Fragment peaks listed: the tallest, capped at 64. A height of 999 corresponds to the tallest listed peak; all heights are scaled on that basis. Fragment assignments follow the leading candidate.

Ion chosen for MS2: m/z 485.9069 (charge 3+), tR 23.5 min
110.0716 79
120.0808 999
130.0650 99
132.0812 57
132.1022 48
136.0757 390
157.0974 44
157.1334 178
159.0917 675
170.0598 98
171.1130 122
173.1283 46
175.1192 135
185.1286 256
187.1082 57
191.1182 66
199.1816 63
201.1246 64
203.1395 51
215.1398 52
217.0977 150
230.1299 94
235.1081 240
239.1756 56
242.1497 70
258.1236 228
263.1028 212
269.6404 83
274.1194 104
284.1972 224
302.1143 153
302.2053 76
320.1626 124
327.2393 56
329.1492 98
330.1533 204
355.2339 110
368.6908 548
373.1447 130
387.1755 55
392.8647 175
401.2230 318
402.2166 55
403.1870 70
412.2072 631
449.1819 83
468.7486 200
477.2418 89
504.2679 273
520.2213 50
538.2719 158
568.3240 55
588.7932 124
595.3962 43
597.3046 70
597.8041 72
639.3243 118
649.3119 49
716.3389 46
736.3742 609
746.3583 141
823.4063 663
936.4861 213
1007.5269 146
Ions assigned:
  110.0716 imm H
  120.0808 imm F
  157.1334 int. AI-CO
  159.0917 imm W
  173.1283 int. IS-CO
  175.1192 y1+
  185.1286 int. AI
  201.1246 int. IS
  230.1299 int. WA-CO
  235.1081 a2+
  258.1236 int. WA
  263.1028 b2+
  269.6404 y4++
  274.1194 int. DW-CO
  302.1143 int. DW
  320.1626 y5++
  368.6908 y6++
  412.2072 y7++
  449.1819 b3+
  468.7486 y8++
  504.2679 y9++
  520.2213 b4+
  538.2719 y4+
  588.7932 y10-NH3++
  597.3046 y10++
  597.8041 y10++ M+1
  639.3243 y5+
  736.3742 y6+
  823.4063 y7+
  936.4861 y8+
  1007.5269 y9+
Hits:
1. FDWAISPTHPER (prob. 0.99)
Calculated monoisotopic mass: 1454.6943 Da
Cleavages seen: 8 of 11
Order taken from the database: F1-D2, H9-E11

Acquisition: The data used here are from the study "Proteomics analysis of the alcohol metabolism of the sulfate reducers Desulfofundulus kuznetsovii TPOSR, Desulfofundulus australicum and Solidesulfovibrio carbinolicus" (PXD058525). The proteins underwent trypsin digestion. The fragmentation method was HCD, and the measurements were made on Orbitrap Exploris 480.